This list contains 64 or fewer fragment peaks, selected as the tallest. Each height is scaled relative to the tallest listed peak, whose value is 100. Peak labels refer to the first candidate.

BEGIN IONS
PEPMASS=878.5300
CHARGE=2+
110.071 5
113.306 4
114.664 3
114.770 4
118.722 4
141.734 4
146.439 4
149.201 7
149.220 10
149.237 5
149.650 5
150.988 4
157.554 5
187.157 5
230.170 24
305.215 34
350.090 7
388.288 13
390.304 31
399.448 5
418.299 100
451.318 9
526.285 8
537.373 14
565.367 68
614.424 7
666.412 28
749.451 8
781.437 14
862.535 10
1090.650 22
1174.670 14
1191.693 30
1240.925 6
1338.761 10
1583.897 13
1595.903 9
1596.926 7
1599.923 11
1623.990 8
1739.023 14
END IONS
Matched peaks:
666.412,y3 +TK(tmtpro)N
781.437,y4 +D
1338.761,y9
418.299,b1 +(tmtpro)-L
565.367,b2 +F
749.451,b4 +PS
862.535,b5 +L
1090.650,b7 +LD
1191.693,b8 +T
1623.990,b9 +K(tmtpro)
1174.670,y8-NH3
390.304,a1
537.373,a2
526.285,int PSLLD
305.215,intact tag
Call: (tmtpro)-LFPSLLDTK(tmtpro)N
Reliability: 0.99
Modified residues: a TMTpro tag on the N-terminus and a TMTpro tag on K9; Explained intensity: 67%; Protein's organism: Mus musculus; Precursor neutral mass: 1755.045 Da; Termini: one end was not made by the enzyme; Stretches of unproven order: P3-S4

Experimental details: The sample under study is from Mus musculus. Conditions of this sample: strain: C57BL/6J; genotype: wild type; mixed in run: ages 6, 15, 24 and 30 months. Enzyme used for proteolysis: trypsin. MS used: Orbitrap Fusion Lumos.